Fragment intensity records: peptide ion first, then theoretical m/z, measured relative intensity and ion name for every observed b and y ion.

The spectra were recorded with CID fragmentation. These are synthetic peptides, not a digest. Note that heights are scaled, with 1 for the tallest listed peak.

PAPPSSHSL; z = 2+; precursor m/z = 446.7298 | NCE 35
> {169.0972, 0.120} b2
> {219.1339, 0.010} y2
> {337.6665, 0.020} b7(2+)
> {363.2027, 1.000} b4
> {381.1825, 0.030} b8(2+)
> {398.2034, 0.010} y8(2+)
> {627.3097, 0.040} y6
> {724.3624, 0.370} y7

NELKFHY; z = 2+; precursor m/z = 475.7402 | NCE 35
> {182.0812, 0.140} y1
> {244.0928, 0.020} b2
> {319.1401, 0.030} y2
> {354.1974, 0.030} y5(2+)
> {385.2032, 0.140} b6(2+)
> {418.7187, 0.030} y6(2+)
> {466.2085, 1.000} y3
> {594.3035, 0.030} y4
> {707.3875, 0.040} y5
> {769.3992, 0.190} b6

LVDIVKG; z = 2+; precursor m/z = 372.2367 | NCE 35
> {204.1343, 0.020} y2
> {213.1598, 0.370} b2
> {303.2027, 0.040} y3
> {328.1867, 0.050} b3
> {334.7207, 0.100} b6(2+)
> {416.2867, 0.050} y4
> {441.2708, 0.030} b4
> {531.3137, 1.000} y5
> {540.3392, 0.050} b5
> {630.3821, 0.030} y6

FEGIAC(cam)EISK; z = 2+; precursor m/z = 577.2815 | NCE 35
> {234.1448, 0.040} y2
> {277.1183, 0.360} b2
> {334.1397, 0.180} b3
> {347.2289, 0.020} y3
> {439.2260, 0.020} y8(2+)
> {447.2238, 0.180} b4
> {476.2715, 0.050} y4
> {503.7473, 0.020} y9(2+)
> {518.2609, 0.050} b5
> {636.3021, 0.220} y5
> {678.2916, 0.010} b6
> {707.3392, 0.970} y6
> {807.3342, 0.010} b7
> {820.4233, 0.070} y7
> {877.4448, 1.000} y8
> {920.4182, 0.060} b8
> {1006.4874, 0.030} y9
> {1007.4503, 0.040} b9